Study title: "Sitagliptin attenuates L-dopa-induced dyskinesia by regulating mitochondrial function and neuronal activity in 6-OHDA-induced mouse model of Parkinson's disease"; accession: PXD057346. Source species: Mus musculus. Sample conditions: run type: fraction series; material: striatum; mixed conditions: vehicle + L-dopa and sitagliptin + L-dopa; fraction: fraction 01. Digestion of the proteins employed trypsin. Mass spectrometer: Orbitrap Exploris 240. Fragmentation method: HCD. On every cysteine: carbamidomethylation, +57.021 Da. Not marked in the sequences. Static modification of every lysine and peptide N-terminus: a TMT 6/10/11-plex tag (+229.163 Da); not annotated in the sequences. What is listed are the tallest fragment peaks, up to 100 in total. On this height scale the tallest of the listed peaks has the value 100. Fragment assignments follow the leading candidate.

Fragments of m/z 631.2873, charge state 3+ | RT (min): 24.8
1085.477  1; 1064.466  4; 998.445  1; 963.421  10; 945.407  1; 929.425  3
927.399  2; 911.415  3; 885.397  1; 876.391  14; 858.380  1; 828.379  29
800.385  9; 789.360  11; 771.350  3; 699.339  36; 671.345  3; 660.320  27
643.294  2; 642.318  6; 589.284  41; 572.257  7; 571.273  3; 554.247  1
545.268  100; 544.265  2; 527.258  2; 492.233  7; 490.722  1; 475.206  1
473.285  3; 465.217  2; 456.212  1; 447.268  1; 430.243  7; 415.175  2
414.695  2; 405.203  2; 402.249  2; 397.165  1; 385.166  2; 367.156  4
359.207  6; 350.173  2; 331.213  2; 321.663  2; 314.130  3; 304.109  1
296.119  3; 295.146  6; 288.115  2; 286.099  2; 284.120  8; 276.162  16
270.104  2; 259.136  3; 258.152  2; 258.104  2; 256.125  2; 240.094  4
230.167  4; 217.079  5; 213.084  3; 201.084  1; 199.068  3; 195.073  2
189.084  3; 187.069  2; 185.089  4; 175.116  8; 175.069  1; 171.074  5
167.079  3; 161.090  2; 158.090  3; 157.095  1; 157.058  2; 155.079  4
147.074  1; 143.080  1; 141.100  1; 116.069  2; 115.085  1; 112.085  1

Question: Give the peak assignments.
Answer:
y(1) +R: 175.116
y(2) +T: 276.162
y(3) +E: 405.203
y(4) +S: 492.233
y(5) +P: 589.284
y(5)++: 295.146
y(6) +A: 660.320
y(7) +E: 789.360
y(8) +S: 876.391
y(9) +S: 963.421
y(10) +T: 1064.466
b(1) +E: 359.207
b(2) +A: 430.243
b(3) +D: 545.268
b(4) +P: 642.318
b(5) +G: 699.339
b(6) +E: 828.379
b(7) +T: 929.425
y(1)-NH3: 158.090
y(2)-H2O: 258.152
y(2)-NH3: 259.136
y(4)-NH3: 475.206
y(5)-H2O: 571.273
y(5)-NH3: 572.257
y(6)-NH3: 643.294
y(7)-H2O: 771.350
y(8)-H2O: 858.380
y(9)-H2O: 945.407
b(3)-H2O: 527.258
b(7)-H2O: 911.415
b(8)-H2O: 998.445
b(9)-H2O: 1085.477
a(1): 331.213
a(2): 402.249
a(5): 671.345
a(6): 800.385
internal-SS-CO: 147.074
internal-PG: 155.079
internal-SS-H2O: 157.058
internal-PS-CO: 157.095
internal-TS-CO: 161.090
internal-PS-H2O: 167.079
internal-TS-H2O: 171.074
internal-SS: 175.069
internal-PS: 185.089
internal-AD: 187.069
internal-TS: 189.084
internal-SE-H2O: 199.068
internal-EA: 201.084
internal-DP: 213.084
internal-SE: 217.079
internal-APS: 256.125
internal-DPG: 270.104
internal-ADP: 284.120
internal-SSE-H2O: 286.099
internal-GET: 288.115
internal-PSE-H2O: 296.119
internal-SSE: 304.109
internal-PSE: 314.130
internal-PGET: 385.166
internal-PSET: 415.175
immonium R-NH3: 112.085
tag ion: 230.167

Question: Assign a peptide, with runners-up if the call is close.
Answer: EADPGETSSEAPSETR
P(correct): 99%

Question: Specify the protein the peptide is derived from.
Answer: 1-phosphatidylinositol 4,5-bisphosphate phosphodiesterase beta-1 (Plcb1, Q9Z1B3), residues 841 to 856; the same sequence is also encoded elsewhere (other genes: 1).

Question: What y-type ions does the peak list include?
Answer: y1, y2, y3, y4, y5, y6, y7, y8, y9 and y10.

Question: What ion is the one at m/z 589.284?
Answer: m/z 589.284 corresponds to y(5), i.e. the last 5 residues (PSETR), charge 1+.

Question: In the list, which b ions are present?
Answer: b1, b2, b3, b4, b5, b6 and b7.